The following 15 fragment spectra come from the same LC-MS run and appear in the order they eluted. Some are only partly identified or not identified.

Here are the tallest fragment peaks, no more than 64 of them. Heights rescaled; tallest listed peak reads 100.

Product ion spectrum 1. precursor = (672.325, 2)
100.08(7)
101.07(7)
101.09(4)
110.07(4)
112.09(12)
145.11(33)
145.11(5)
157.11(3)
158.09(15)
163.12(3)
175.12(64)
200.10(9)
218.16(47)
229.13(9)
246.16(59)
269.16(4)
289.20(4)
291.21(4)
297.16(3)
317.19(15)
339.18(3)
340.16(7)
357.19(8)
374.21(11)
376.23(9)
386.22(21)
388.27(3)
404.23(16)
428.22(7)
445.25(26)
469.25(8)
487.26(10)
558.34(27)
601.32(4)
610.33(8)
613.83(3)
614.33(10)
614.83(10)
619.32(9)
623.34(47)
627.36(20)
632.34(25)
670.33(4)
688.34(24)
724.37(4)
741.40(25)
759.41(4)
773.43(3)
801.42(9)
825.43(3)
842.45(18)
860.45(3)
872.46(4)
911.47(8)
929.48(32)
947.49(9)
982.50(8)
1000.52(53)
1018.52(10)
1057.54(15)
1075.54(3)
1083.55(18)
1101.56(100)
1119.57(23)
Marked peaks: y1 +R at 175.12; y3 +QA at 374.21; y4 +A at 445.25; y5 +I at 558.34; b1 +[+144.1021]-T at 246.16; b2 +A at 317.19; b3 +S at 404.23; b5 +TN at 619.32; y1-H2O at 157.11; y1-NH3 at 158.09; y2-NH3 at 229.13; y3-NH3 at 357.19; y4-NH3 at 428.22; y6-H3PO4 at 627.36; y7-H3PO4 at 741.40; y8-H3PO4 at 842.45; y9-H3PO4 at 929.48; b3-H2O at 386.22; b4-H2O at 487.26; b6-H3PO4 at 688.34; b7-H3PO4 at 801.42; b8-H3PO4 at 872.46; b9-H3PO4 at 1000.52; a1 at 218.16; a2 at 289.20; a3 at 376.23; prec-H3PO4^2 at 623.34; int(AQ) at 200.10; imm(Q) at 101.07; imm(R-NH3) at 112.09; intact tag at 145.11
Plausible peptides:
1. [+144.1021]-TASTNS[+79.9663]IAQAR | 99%
Share of listed intensity explained: 67%
Organism: Mus musculus

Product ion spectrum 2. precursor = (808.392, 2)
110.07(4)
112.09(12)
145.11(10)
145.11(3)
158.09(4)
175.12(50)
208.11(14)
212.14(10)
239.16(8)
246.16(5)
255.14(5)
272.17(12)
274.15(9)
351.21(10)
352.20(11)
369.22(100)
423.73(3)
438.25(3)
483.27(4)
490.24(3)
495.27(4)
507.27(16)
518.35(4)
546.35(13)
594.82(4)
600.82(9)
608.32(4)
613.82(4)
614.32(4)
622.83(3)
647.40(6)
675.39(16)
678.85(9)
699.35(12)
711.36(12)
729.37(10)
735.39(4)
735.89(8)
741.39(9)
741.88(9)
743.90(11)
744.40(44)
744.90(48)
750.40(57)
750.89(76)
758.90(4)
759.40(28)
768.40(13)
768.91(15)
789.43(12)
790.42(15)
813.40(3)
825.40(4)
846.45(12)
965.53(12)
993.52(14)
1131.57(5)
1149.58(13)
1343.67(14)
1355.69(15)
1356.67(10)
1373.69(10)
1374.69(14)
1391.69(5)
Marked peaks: y1 +R at 175.12; y2 +P at 272.17; y3 +P at 369.22; b1 +[+144.1021]-E at 274.15; b2 +K[+144.1021] at 546.35; b3 +E at 675.39; b4 +N at 789.43; b5 +G at 846.45; b5^2 at 423.73; b6 +F at 993.52; y1-NH3 at 158.09; y2-NH3 at 255.14; y3-H2O at 351.21; y3-NH3 at 352.20; y4-H3PO4 at 438.25; y7-H3PO4 at 729.37; y10-H3PO4^2 at 622.83; b8-H3PO4 at 1149.58; b10-H3PO4 at 1343.67; a1 at 246.16; a2 at 518.35; a3 at 647.40; a6 at 965.53; prec-H3PO4^2 at 759.40; imm(R-NH3) at 112.09; intact tag at 145.11
Plausible peptides:
1. [+144.1021]-EK[+144.1021]ENGFSS[+79.9663]PPR | 98%
Share of listed intensity explained: 44%
Organism: Mus musculus

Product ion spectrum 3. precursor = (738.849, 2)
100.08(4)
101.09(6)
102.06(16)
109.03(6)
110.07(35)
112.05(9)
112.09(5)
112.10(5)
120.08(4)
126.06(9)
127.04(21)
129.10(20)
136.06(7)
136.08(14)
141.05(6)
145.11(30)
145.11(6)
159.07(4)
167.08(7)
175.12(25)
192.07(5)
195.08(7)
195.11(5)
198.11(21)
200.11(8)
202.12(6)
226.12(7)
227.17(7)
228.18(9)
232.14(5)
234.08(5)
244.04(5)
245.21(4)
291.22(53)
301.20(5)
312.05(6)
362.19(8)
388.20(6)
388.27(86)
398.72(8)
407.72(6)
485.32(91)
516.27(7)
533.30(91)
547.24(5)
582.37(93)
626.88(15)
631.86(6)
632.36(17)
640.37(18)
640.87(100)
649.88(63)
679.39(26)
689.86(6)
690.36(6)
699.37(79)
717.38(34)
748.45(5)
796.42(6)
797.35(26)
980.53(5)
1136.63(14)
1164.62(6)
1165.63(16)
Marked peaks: y1 +K[+144.1021] at 291.22; y2 +P at 388.27; y3 +P at 485.32; y4 +P at 582.37; y6-H3PO4 at 748.45; b3-H3PO4 at 533.30; b5-H3PO4 at 797.35; prec-H3PO4^2 at 689.86; imm(R-NH3) at 112.09; imm(Y) at 136.08; intact tag at 145.11; prec-H3PO4^2 13C at 690.36
Plausible peptides:
1. [+144.1021]-RYS[+79.9663]PS[+79.9663]PPPK[+144.1021] | 98%
Share of listed intensity explained: 41%
Organism: Mus musculus

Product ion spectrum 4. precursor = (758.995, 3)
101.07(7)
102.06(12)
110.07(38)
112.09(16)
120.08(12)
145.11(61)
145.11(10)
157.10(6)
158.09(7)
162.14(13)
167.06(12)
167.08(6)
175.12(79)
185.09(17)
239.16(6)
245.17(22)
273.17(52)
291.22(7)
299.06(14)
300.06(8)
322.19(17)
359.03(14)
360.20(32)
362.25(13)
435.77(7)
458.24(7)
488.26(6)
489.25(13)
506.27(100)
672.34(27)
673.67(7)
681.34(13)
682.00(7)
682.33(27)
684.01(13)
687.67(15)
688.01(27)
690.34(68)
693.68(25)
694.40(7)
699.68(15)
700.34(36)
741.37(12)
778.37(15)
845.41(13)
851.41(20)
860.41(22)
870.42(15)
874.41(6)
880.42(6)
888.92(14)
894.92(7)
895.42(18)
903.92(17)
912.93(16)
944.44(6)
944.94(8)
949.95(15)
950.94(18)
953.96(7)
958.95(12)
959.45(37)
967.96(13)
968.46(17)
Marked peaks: y1 +R at 175.12; y2 +F at 322.19; y4 +PS at 506.27; b1 +[+144.1021]-Q at 273.17; b2 +S at 360.20; y1-NH3 at 158.09; y4-H2O at 488.26; y4-NH3 at 489.25; y6-H3PO4 at 672.34; y8-H3PO4^2 at 458.24; y12-H3PO4^2 at 690.34; b6-H3PO4 at 700.34; a1 at 245.17; int(SP-CO) at 157.10; int(SP-H2O) at 167.08; int(SP) at 185.09; imm(Q) at 101.07; imm(E) at 102.06; imm(H) at 110.07; imm(R-NH3) at 112.09; imm(F) at 120.08; intact tag at 145.11
Plausible peptides:
1. [+144.1021]-QSPSSS[+79.9663]PTHERSPS[+79.9663]PSFR | 60%
2. [+144.1021]-QSPS[+79.9663]SSPTHERSPS[+79.9663]PSFR | 10%
3. [+144.1021]-QSPSS[+79.9663]SPTHERSPS[+79.9663]PSFR | 5%
4. [+144.1021]-QSPSSS[+79.9663]PTHERS[+79.9663]PSPSFR | 5%
The doubt is over which residue is modified.
Organism: Mus musculus

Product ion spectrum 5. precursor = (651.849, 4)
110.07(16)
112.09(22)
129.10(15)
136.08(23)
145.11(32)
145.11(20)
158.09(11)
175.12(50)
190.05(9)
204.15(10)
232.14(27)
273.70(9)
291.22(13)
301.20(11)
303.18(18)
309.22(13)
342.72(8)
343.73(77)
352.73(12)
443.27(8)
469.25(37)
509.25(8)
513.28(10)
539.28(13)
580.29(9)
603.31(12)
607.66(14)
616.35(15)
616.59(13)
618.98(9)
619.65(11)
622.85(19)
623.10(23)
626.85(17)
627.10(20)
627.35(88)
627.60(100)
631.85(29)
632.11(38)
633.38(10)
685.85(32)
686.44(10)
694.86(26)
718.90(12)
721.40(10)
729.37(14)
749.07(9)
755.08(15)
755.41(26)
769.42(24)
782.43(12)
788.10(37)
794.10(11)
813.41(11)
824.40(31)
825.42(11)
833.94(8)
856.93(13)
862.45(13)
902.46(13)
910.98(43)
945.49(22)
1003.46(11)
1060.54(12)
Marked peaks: y1 +R at 175.12; y5 at 509.25; y6 +A at 580.29; y8 +PF at 824.40; y10^2 +PR at 539.28; y12^2 +SK[+144.1021] at 718.90; y13^2 +T at 769.42; y13^3 at 513.28; y14^2 +E at 833.94; y15^2 +G at 862.45; y16^2 +P at 910.98; y16^3 at 607.66; b3^2 +[+144.1021]-VTK[+144.1021] at 309.22; y1-NH3 at 158.09; y10-NH3 at 1060.54; y16-NH3^2 at 902.46; y17-H3PO4^2 at 945.49; b4-H3PO4 at 686.44; b4-H3PO4^2 at 343.73; b10-H2O^2 at 755.41; prec-H3PO4^4 at 627.35; imm(R-NH3) at 112.09; imm(Y) at 136.08; intact tag at 145.11; prec-H3PO4^4 13C at 627.60
Plausible peptides:
1. [+144.1021]-VTK[+144.1021]S[+79.9663]PGETSK[+144.1021]PRPFAGGGYR | 99%
Share of listed intensity explained: 52%
Organism: Mus musculus

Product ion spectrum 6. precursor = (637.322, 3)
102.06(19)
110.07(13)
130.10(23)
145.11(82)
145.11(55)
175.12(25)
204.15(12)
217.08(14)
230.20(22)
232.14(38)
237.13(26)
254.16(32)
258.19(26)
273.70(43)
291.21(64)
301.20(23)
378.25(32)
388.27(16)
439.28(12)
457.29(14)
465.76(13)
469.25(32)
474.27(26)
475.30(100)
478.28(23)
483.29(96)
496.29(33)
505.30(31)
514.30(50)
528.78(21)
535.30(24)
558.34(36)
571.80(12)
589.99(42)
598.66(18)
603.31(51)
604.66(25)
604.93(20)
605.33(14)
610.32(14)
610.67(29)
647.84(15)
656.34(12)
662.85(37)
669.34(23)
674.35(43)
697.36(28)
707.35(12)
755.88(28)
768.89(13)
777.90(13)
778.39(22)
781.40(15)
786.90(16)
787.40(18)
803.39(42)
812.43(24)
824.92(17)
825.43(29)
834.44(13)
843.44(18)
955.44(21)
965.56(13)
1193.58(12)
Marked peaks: y1 +K[+144.1021] at 291.21; y2 +S at 378.25; y3 +P at 475.30; b1 +[+144.1021]-L at 258.19; b3 +SE at 474.27; b4 +E at 603.31; b5 +A at 674.35; b6 +E at 803.39; b8^2 +PR at 528.78; y3-H2O at 457.29; y4-H3PO4 at 558.34; y8-H3PO4^2 at 505.30; y10-H3PO4^2 at 605.33; y13-H3PO4^2 at 777.90; b5-H2O at 656.34; b11-H3PO4^2 at 669.34; a1 at 230.20; prec-H3PO4^3 at 604.66; imm(E) at 102.06; intact tag at 145.11; y13-H3PO4^2 13C at 778.39
Plausible peptides:
1. [+144.1021]-LSEEAEPRPTT[+79.9663]PSK[+144.1021] | 98%
Share of listed intensity explained: 40%
Organism: Mus musculus

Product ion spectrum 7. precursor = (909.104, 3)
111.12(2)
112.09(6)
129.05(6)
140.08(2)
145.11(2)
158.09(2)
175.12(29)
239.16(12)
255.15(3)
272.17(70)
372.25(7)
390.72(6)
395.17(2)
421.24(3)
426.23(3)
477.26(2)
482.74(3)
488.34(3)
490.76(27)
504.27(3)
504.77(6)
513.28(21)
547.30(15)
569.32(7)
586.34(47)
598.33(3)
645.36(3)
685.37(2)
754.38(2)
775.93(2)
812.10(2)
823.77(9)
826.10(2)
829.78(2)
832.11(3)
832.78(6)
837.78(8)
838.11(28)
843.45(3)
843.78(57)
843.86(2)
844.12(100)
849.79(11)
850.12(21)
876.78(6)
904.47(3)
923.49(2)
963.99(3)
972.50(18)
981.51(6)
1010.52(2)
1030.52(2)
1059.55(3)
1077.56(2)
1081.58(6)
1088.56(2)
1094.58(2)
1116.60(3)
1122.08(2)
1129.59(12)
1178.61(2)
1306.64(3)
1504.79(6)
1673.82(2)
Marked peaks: y1 +R at 175.12; y2 +P at 272.17; b2 +[+144.1021]-AR at 372.25; b4 +VD at 586.34; b6^2 +HG at 390.72; b7^2 +A at 426.23; b8^2 +E at 490.76; b9^2 +I at 547.30; y1-NH3 at 158.09; y2-NH3 at 255.15; y6-H3PO4 at 598.33; y7-H3PO4 at 685.37; y8-H3PO4^2 at 421.24; y10-H3PO4^2 at 513.28; b4-NH3 at 569.32; b11-H2O^2 at 645.36; b13-H3PO4 at 1504.79; int(HGAE) at 395.17; imm(R-NH3) at 112.09; intact tag at 145.11
Plausible peptides:
1. [+144.1021]-ARVDHGAEIITQS[+79.9663]PSRSSVAS[+79.9663]PR | 55%
2. [+144.1021]-ARVDHGAEIIT[+79.9663]QSPSRSSVAS[+79.9663]PR | 35%
The doubt is over which residue is modified.
Organism: Mus musculus

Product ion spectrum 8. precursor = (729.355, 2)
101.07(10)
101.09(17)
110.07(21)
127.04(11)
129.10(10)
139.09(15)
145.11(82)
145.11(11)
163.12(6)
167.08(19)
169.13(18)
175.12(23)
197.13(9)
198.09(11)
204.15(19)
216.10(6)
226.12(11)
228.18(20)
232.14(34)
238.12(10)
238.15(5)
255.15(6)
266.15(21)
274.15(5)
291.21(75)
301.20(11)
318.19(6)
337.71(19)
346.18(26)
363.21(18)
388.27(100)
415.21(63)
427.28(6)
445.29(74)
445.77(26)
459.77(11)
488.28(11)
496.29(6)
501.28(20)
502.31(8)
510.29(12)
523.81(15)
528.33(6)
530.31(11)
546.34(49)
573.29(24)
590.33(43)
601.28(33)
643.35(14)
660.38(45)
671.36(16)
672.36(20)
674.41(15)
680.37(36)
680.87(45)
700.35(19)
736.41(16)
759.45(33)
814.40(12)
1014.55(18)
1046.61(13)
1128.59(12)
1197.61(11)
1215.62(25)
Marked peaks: y1 +K[+144.1021] at 291.21; y2 +P at 388.27; y3 +G at 445.29; y4 +T at 546.34; y5 +N at 660.38; y6 +V at 759.45; b1 +[+144.1021]-S at 232.14; b2 +N at 346.18; y3-H2O at 427.28; y4-H2O at 528.33; y5-NH3 at 643.35; y8-H3PO4 at 1014.55; y9-H3PO4 at 1128.59; b3-H3PO4 at 415.21; b4-H3PO4 at 601.28; b5-H3PO4 at 700.35; b6-H3PO4 at 814.40; a1 at 204.15; a2 at 318.19; prec-H3PO4^2 at 680.37; int(NT-H2O) at 198.09; int(NT) at 216.10; intact tag at 145.11; prec-H3PO4^2 13C at 680.87
Plausible peptides:
1. [+144.1021]-SNS[+79.9663]WVNTGPK[+144.1021] | 99%
Share of listed intensity explained: 58%
Organism: Mus musculus

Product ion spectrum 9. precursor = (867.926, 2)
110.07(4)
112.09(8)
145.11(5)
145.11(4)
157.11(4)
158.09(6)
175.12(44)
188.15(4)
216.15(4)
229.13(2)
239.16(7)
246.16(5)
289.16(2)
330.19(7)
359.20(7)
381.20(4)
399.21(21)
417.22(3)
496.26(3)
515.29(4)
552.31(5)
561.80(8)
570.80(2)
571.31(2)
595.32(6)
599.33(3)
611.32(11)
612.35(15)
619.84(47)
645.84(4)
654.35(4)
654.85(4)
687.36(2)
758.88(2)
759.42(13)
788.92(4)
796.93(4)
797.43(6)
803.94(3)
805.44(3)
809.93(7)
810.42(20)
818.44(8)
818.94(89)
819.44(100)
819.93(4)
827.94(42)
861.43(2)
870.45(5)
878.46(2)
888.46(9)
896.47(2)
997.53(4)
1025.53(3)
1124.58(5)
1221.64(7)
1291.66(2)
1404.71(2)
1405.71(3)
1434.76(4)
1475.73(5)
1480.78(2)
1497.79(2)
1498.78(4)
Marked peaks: y1 +R at 175.12; y2 +A at 246.16; y5 +PAT at 515.29; y6 +P at 612.35; y7 +F at 759.42; y8 +E at 888.46; y10^2 +PR at 571.31; y11^2 +P at 619.84; b1 +[+144.1021]-A at 216.15; b2 +N at 330.19; y1-H2O at 157.11; y1-NH3 at 158.09; y2-NH3 at 229.13; y6-NH3 at 595.32; y8-H2O at 870.45; y10-NH3 at 1124.58; y11-NH3 at 1221.64; y11-NH3^2 at 611.32; y12-H3PO4^2 at 654.35; b3-H3PO4 at 399.21; b4-H3PO4 at 496.26; b7-H3PO4 at 878.46; b8-H3PO4 at 1025.53; b9-H3PO4^2 at 561.80; b11-H3PO4^2 at 645.84; a1 at 188.15; prec-H3PO4^2 at 818.94; imm(R-NH3) at 112.09; intact tag at 145.11; y12-H3PO4^2 13C at 654.85; prec-H3PO4^2 13C at 819.44
Plausible peptides:
1. [+144.1021]-ANS[+79.9663]PPREFPPATAR | 99%
Share of listed intensity explained: 72%
Organism: Mus musculus

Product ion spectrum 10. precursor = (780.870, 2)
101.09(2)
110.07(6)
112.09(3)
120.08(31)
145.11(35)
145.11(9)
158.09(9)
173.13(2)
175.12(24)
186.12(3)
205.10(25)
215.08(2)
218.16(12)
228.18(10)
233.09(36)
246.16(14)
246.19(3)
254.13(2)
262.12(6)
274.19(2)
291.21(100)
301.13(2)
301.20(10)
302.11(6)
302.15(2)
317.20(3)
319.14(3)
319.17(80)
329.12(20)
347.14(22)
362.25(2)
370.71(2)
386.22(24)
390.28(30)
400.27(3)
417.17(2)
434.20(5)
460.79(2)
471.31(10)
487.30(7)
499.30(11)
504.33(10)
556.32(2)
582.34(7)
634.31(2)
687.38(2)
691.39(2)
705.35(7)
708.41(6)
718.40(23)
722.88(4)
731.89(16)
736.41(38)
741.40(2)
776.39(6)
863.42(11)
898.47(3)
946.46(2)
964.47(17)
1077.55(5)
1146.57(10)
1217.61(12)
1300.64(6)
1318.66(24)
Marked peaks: y1 +R at 175.12; y3 +GS at 319.17; y4 +D at 434.20; y6 +SI at 634.31; y7 +A at 705.35; y8 +A at 776.39; y9 +S at 863.42; y10 +T at 964.47; y11 +L at 1077.55; b1 +[+144.1021]-T at 246.16; b2 +A at 317.20; y1-NH3 at 158.09; y3-NH3 at 302.15; y4-NH3 at 417.17; y10-H2O at 946.46; y12-H3PO4 at 1146.57; y13-H3PO4 at 1217.61; b3-H3PO4 at 386.22; b4-H3PO4 at 499.30; b6-H3PO4 at 687.38; a1 at 218.16; prec-H3PO4^2 at 731.89; imm(R-NH3) at 112.09; intact tag at 145.11
Plausible peptides:
1. [+144.1021]-TAS[+79.9663]LTSAASIDGSR | 99%
Share of listed intensity explained: 40%
Organism: Mus musculus

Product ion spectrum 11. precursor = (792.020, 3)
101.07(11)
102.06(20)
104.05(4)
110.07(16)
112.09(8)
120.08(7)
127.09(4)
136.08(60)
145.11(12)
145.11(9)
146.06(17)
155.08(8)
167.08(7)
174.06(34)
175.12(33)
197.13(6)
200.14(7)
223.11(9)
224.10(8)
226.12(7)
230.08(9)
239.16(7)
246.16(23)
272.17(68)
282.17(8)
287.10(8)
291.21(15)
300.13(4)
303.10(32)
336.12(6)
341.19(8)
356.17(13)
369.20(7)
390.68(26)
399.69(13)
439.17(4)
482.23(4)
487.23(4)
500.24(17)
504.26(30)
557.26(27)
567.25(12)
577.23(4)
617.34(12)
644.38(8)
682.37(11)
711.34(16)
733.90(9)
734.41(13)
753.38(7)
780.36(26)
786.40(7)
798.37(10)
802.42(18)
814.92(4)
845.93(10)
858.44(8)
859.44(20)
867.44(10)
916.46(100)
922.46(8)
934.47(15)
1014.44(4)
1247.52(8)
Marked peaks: y1 +R at 175.12; y2 +P at 272.17; y3 +S[+79.9663] at 439.17; y9 at 1014.44; b1 +[+144.1021]-H at 282.17; b2 +S at 369.20; b3 +M at 500.24; b4 +G at 557.26; b6 +PG at 711.34; b6^2 at 356.17; b7 +S at 798.37; b7^2 at 399.69; b10^2 +YGD at 567.25; b11 +N at 1247.52; y3-H3PO4 at 341.19; y4-H3PO4 at 504.26; y5-H3PO4 at 617.34; y7-H3PO4 at 802.42; y8-H3PO4 at 859.44; y9-H3PO4 at 916.46; b3-H2O at 482.23; b7-H2O at 780.36; b7-H2O^2 at 390.68; int(GP-CO) at 127.09; int(GP) at 155.08; int(DN) at 230.08; int(GDN) at 287.10; int(GGGQ) at 300.13; int(YGD) at 336.12; int(PGSYGD) at 577.23; imm(Q) at 101.07; imm(M) at 104.05; imm(H) at 110.07; imm(R-NH3) at 112.09; imm(Y) at 136.08; intact tag at 145.11
Plausible peptides:
1. [+144.1021]-HSMGPGSYGDNIGGGQIYS[+79.9663]PR | 99%
Share of listed intensity explained: 66%
Organism: Mus musculus

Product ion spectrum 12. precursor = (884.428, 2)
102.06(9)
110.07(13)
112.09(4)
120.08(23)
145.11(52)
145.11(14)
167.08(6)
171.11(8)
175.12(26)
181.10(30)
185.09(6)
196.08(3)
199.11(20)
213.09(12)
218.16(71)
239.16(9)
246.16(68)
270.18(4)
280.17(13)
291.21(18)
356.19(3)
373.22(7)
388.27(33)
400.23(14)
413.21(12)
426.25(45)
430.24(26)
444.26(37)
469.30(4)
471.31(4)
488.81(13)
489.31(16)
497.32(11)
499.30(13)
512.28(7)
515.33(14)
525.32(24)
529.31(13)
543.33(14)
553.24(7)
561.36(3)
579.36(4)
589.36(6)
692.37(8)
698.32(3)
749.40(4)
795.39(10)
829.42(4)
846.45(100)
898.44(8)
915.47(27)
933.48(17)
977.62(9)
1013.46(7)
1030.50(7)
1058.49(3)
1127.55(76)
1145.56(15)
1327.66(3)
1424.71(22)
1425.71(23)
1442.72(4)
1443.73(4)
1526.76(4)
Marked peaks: y1 +R at 175.12; y3 +PT at 373.22; y4 +G at 430.24; y5 +V at 529.31; y6 +Y at 692.37; y7 +G at 749.40; y8 +P at 846.45; b1 +[+144.1021]-T at 246.16; b3 +PT at 444.26; b4 +V at 543.33; y3-NH3 at 356.19; y4-NH3 at 413.21; y5-NH3 at 512.28; y8-NH3 at 829.42; y9-H3PO4 at 915.47; y10-H3PO4 at 1030.50; y11-H3PO4 at 1127.55; y13-H3PO4 at 1327.66; y14-H3PO4 at 1424.71; b3-H2O at 426.25; b4-H2O at 525.32; a1 at 218.16; a4 at 515.33; int(PT-CO) at 171.11; int(PT-H2O) at 181.10; int(PD-CO) at 185.09; int(PT) at 199.11; int(PD) at 213.09; imm(R-NH3) at 112.09; intact tag at 145.11; y14-H3PO4 13C at 1425.71
Plausible peptides:
1. [+144.1021]-TPTVPDS[+79.9663]PGYVGPTR | 99%
Share of listed intensity explained: 71%
Organism: Mus musculus

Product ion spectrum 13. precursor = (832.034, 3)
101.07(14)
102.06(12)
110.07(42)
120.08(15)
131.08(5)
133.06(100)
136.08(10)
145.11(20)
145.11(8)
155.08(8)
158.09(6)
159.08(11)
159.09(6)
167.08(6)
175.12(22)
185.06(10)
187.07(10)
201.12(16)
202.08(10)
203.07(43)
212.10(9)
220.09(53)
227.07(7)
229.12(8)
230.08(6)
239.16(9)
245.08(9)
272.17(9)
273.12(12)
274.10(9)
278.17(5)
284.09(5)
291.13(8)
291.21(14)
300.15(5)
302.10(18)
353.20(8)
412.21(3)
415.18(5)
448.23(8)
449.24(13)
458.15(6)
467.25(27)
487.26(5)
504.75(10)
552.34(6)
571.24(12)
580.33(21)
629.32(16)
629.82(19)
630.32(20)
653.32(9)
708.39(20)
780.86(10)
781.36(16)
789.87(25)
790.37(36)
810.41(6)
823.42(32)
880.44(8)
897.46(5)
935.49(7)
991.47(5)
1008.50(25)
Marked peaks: y1 +N at 133.06; y2 +S at 220.09; y3 +A at 291.13; b2 +[+144.1021]-AH at 353.20; b3 +N at 467.25; b4 +L at 580.33; b5 +Q at 708.39; b6 +D at 823.42; b6^2 at 412.21; b7 +G at 880.44; b8 +Q at 1008.50; b8^2 at 504.75; y2-H2O at 202.08; y2-NH3 at 203.07; y3-H2O at 273.12; y3-NH3 at 274.10; b3-H2O at 449.24; b8-NH3 at 991.47; b11-H3PO4^2 at 653.32; b14-H3PO4^2 at 789.87; a4 at 552.34; int(TG-CO) at 131.08; int(TG) at 159.08; int(GE) at 187.07; int(DL-CO) at 201.12; int(ED-H2O) at 227.07; int(DL) at 229.12; int(ED) at 245.08; int(GED-H2O) at 284.09; int(LGE) at 300.15; int(GED) at 302.10; int(DLGE) at 415.18; imm(Q) at 101.07; imm(E) at 102.06; imm(H) at 110.07; intact tag at 145.11; b14-H3PO4^2 13C at 790.37
Plausible peptides:
1. [+144.1021]-AHNLQDGQLS[+79.9663]DTGDLGEDIASN | 90%
2. [+144.1021]-AHNLQDGQLSDT[+79.9663]GDLGEDIASN | 5%
The doubt is over which residue is modified.
Share of listed intensity explained: 71%
Organism: Mus musculus

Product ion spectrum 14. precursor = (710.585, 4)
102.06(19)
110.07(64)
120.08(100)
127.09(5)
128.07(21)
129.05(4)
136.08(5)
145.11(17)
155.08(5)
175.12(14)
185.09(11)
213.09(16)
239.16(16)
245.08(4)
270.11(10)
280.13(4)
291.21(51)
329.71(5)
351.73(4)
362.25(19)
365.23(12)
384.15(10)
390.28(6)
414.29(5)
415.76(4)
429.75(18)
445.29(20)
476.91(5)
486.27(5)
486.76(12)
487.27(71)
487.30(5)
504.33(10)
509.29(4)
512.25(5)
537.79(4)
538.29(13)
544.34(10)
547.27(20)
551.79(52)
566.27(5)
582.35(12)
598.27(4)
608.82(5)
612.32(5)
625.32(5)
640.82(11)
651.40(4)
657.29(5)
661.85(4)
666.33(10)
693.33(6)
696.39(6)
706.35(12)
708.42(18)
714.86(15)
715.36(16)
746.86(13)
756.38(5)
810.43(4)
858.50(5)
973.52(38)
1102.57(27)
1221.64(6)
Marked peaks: y1 +K[+144.1021] at 291.21; y2 +A at 362.25; y3 +M[+15.9949] at 509.29; b2 +[+144.1021]-LR at 414.29; b4^2 +FP at 329.71; b5^2 +A at 365.23; b6 +E at 858.50; b6^2 at 429.75; b7 +D at 973.52; b7^2 at 487.27; b8 +E at 1102.57; b8^2 at 551.79; b9^2 +F at 625.32; y3-CH4SO at 445.29; y4-CH4SO at 582.35; y5-CH4SO at 696.39; y6-CH4SO at 810.43; y10-H3PO4^2 at 640.82; y12-H3PO4^2 at 746.86; b3-NH3 at 544.34; int(PD-CO) at 185.09; int(PD) at 213.09; int(ED) at 245.08; imm(E) at 102.06; imm(H) at 110.07; imm(F) at 120.08; intact tag at 145.11
Plausible peptides:
1. [+144.1021]-LRFPAEDEFPDLS[+79.9663]SHNNHM[+15.9949]AK[+144.1021] | 60%
2. [+144.1021]-LRFPAEDEFPDLSS[+79.9663]HNNHM[+15.9949]AK[+144.1021] | 40%
The doubt is over which residue is modified.
Organism: Mus musculus

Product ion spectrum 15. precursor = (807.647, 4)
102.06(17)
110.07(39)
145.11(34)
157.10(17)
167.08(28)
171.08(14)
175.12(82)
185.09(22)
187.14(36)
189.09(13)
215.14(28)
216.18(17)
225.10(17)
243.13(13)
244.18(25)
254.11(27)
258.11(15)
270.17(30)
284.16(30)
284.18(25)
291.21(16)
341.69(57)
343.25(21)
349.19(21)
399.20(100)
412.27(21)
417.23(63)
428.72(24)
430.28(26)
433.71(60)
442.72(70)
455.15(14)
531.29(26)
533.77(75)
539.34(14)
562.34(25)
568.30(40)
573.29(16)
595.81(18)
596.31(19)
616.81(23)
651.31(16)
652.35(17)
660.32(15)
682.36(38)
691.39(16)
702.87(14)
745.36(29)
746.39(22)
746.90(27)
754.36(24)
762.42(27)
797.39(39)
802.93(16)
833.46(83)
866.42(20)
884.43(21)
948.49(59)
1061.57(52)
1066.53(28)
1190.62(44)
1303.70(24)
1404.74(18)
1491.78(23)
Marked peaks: y1 +R at 175.12; y3 +K[+144.1021]D at 562.34; y4 +E at 691.39; y5 +A at 762.42; y6 +A at 833.46; y6^2 at 417.23; y7 +D at 948.49; y8 +L at 1061.57; y8^2 at 531.29; y9 +E at 1190.62; y9^2 at 595.81; y10 +L at 1303.70; y10^2 at 652.35; y11 +T at 1404.74; y11^2 at 702.87; y12 +S at 1491.78; y12^2 at 746.39; y13^2 +L at 802.93; b1 +[+144.1021]-V at 244.18; b2 +V at 343.25; b3 +S at 430.28; b4^2 +H at 284.18; b5 +D at 682.36; b5^2 at 341.69; b6 +D at 797.39; b6^2 at 399.20; b7 +S at 884.43; b7^2 at 442.72; b3-H2O at 412.27; b7-H2O at 866.42; b7-H2O^2 at 433.71; b9-H3PO4 at 1066.53; b9-H3PO4^2 at 533.77; a1 at 216.18; int(PS-CO) at 157.10; int(PS-H2O) at 167.08; int(ST-H2O) at 171.08; int(PS) at 185.09; int(TL-CO) at 187.14; int(ST) at 189.09; int(TL) at 215.14; int(SH) at 225.10; int(LE) at 243.13; int(DAA) at 258.11; int(SHDD) at 455.15; int(PSSSTL) at 573.29; imm(E) at 102.06; imm(H) at 110.07; intact tag at 145.11; y9^2 13C at 596.31; y12^2 13C at 746.90
Plausible peptides:
1. [+144.1021]-VVSHDDSLS[+79.9663]PSSSTLSTLELDAAEK[+144.1021]DR | 95%
Share of listed intensity explained: 84%
Organism: Mus musculus

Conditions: The sample was taken from Mus musculus. Conditions of this sample: material: primary astrocytes; extract: singly phosphorylated peptides; fraction: 2. Digestion of the proteins employed trypsin. MS used: Q Exactive.